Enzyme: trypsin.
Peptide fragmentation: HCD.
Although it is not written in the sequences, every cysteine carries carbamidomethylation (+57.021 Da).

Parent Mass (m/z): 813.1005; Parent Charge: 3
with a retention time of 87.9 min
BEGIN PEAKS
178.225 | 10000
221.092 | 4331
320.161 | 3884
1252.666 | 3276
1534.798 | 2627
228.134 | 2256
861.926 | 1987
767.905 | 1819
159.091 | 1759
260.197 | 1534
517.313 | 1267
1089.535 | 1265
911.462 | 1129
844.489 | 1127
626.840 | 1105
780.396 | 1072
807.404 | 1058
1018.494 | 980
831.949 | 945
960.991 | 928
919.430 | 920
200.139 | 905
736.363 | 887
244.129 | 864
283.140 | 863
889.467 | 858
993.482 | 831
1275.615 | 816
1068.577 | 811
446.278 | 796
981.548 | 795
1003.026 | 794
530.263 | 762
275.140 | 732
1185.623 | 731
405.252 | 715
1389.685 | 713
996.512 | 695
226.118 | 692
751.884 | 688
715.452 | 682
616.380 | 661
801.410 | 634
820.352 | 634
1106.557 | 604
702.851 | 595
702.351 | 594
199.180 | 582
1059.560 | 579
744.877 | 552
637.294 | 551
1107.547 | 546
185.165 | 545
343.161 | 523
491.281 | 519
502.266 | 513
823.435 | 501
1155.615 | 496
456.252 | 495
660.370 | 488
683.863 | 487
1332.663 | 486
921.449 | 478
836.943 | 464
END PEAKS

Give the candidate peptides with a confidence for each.
YGVINLDKPANPSSHEVVAWIK
Probability correct: 0.99
Competing matches: none

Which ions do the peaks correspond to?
{"y2": 260.197, "y3": 446.278, "y4": 517.313, "y5": 616.380, "y6": 715.452, "y7": 844.489, "y8": 981.548, "y8++": 491.281, "y9": 1068.577, "y10": 1155.615, "y11": 1252.666, "y11++": 626.840, "y12++": 683.863, "y14": 1534.798, "y14++": 767.905, "y15++": 831.949, "y16++": 889.467, "y18++": 1003.026, "y19++": 1059.560, "b2": 221.092, "b3": 320.161, "b6": 660.370, "b11": 1185.623, "b16++": 861.926, "b17++": 911.462, "b18++": 960.991, "b19++": 996.512, "y15-NH3++": 823.435, "b5-NH3": 530.263, "internal-IN-CO": 200.139, "internal-IN": 228.134, "internal-DK": 244.129, "internal-PAN": 283.140, "internal-NLD": 343.161, "internal-PSSHEV": 637.294, "Imm-W": 159.091}

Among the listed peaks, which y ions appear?
y2, y3, y4, y5, y6, y7, y8, y9, y10, y11, y12, y14, y15, y16, y18 and y19.

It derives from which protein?
H/ACA ribonucleoprotein complex subunit 4 (CBF5, Q9LD90), residues 80 to 101 (other genes whose proteins hold it: 3).

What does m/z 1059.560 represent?
m/z 1059.560 is y19++: the last 19 residues (INLDKPANPSSHEVVAWIK), charge 2+.